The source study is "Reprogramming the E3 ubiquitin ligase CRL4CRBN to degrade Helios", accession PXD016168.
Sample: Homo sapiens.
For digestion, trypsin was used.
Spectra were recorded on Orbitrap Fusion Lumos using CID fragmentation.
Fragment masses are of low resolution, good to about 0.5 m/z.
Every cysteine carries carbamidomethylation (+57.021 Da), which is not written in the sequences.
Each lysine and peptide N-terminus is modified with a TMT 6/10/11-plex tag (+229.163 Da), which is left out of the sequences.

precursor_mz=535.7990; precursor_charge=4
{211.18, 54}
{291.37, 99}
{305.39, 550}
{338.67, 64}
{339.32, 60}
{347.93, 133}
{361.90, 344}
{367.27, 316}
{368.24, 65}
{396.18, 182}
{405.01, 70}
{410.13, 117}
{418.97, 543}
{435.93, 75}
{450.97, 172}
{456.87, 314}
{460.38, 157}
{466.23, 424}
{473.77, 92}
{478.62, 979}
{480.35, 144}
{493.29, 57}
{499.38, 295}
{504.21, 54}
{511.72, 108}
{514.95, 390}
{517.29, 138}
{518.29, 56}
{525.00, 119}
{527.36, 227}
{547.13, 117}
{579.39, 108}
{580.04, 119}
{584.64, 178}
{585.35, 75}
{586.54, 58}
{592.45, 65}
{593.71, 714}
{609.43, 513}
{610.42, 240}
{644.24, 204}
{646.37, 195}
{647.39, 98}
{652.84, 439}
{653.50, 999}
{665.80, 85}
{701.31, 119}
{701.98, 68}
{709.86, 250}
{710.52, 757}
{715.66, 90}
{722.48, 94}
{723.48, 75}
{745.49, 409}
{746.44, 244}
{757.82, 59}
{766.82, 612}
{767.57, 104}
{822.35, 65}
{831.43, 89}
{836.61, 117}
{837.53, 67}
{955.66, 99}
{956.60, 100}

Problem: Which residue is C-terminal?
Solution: Residue: glutamine (Q).

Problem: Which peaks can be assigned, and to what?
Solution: 517.29: y4+, 646.37: y5+, 745.49: y6+, 955.66: y8+, 478.62: y8++, 547.13: y9++, 652.84: y11++, 435.93: y11+++, 709.86: y12++, 473.77: y12+++, 766.82: y13++, 831.43: y14++, 367.27: b1+, 480.35: b2+, 609.43: b3+, 305.39: b3++, 722.48: b4+, 361.90: b4++, 836.61: b5+, 418.97: b5++, 525.00: b7++, 593.71: b8++, 396.18: b8+++, 466.23: b10+++, 339.32: a1+, 499.38: y4-H2O+ or b11+++, 368.24: b1+ isotope, 518.29: y4+ isotope, 610.42: b3+ isotope, 647.39: y5+ isotope, 746.44: y6+ isotope, 837.53: b5+ isotope

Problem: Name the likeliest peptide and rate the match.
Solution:
1. HLEINPDHPIVETLRQ	0.99

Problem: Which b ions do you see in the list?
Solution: b1, b2, b3, b4, b5, b7, b8 and b10.